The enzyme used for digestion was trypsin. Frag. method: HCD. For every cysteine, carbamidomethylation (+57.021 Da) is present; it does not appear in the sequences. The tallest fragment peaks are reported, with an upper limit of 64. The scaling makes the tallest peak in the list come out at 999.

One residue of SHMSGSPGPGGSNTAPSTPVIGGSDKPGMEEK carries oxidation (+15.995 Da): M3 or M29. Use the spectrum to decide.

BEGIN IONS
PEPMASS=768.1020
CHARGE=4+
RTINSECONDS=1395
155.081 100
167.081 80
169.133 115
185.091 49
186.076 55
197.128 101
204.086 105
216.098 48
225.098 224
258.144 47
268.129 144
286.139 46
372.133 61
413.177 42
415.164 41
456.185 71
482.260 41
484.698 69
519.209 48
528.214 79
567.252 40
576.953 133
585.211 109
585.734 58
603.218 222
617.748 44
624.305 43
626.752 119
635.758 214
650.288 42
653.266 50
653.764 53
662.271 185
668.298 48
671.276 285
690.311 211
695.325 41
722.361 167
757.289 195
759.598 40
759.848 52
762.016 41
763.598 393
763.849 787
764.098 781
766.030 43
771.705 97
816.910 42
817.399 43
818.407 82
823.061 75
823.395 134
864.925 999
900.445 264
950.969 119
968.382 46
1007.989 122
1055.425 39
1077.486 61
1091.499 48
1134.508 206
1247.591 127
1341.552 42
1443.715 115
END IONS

The modified site is M3, giving SHM[+15.9949]SGSPGPGGSNTAPSTPVIGGSDKPGMEEK. Agreement with b15^2 at 671.276, y17^2 at 864.925 and y18^2 at 900.445 is found for M3 but not for M29.

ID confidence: very high
Assigned peaks: 155.08 internal PG | 167.08 internal SP-18 | 169.13 internal PV-28 | 185.09 internal SP | 197.13 internal PV | 216.10 internal NT | 225.10 b2 | 258.14 y2-18 | 268.13 internal PST-18 | 286.14 internal PST | 372.13 b3 | 413.18 internal PGGSN | 415.16 internal PGME | 456.19 b10^2 | 482.26 internal PSTPV | 484.70 b11^2 | 519.21 y4-17 | 528.21 b12^2 | 576.95 y17^3 | 585.21 b6-18 | 603.22 b6 | 624.31 y12^2 | 626.75 b14-18^2 | 635.76 b14^2 | 662.27 b15-18^2 | 671.28 b15^2 | 690.31 y6 | 722.36 y14^2 | 757.29 b8 | 763.60 parent-18^4 | 763.85 parent-17^4 | 764.10 parent-17^4+i | 771.71 y24^3 | 818.41 y7 | 823.06 y26^3 | 823.40 y26^3+i | 864.93 y17^2 | 900.45 y18^2 | 950.97 y19^2 | 968.38 b11 | 1007.99 y20^2 | 1055.43 b12 | 1077.49 y10 | 1134.51 y11 | 1247.59 y12 | 1341.55 b15 | 1443.72 y14